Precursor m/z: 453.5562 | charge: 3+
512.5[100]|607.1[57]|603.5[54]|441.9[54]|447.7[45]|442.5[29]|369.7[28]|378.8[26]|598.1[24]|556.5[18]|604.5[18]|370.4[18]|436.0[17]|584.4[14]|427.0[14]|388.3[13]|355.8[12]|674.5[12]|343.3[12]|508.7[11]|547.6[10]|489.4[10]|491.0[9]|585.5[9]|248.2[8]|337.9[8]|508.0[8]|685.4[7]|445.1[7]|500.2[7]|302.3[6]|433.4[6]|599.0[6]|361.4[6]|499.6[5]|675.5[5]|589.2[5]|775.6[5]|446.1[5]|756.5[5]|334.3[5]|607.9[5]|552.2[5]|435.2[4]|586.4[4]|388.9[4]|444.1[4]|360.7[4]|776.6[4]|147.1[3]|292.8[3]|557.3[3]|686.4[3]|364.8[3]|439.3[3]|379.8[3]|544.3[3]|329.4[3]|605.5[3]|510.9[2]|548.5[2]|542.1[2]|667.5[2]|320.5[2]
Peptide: THDTETANQITK (0.99)
Modified residues: none
Elemental formula: C55H91N17O23
Explained intensity: 54%
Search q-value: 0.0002
Measured neutral mass: 1357.647 Da
Stretches of unproven order: T1-E5
Fragment annotation:
y2: 248.2
y6^2: 337.9
b6^2 or y3-18: 343.3
y3: 361.4
b7-18^2: 369.7
b7^2: 378.8
y7^2: 388.3
b8-18^2: 427.0
b8^2: 436.0
precursor-18^3: 447.7
y4: 489.4
b9-18^2: 491.0
b10-18^2: 547.6
b10^2: 556.5
b5: 584.4
b11-18^2: 598.1
y5: 603.5
y5 M+1: 604.5
b11^2: 607.1
y6: 674.5
y6 M+1: 675.5
b6: 685.4
b6 M+1: 686.4
b7: 756.5
y7: 775.6

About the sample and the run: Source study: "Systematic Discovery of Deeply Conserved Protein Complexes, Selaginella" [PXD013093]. The sample under study is from Selaginella moellendorffii. Sample details: run type: fraction series; material: green tissue; extract: native protein extract, size exclusion chromatography; fraction: SEC fraction 23. Proteolysis: trypsin. Recorded on Orbitrap Fusion Lumos. Expect fragment mass errors of up to 0.5 m/z.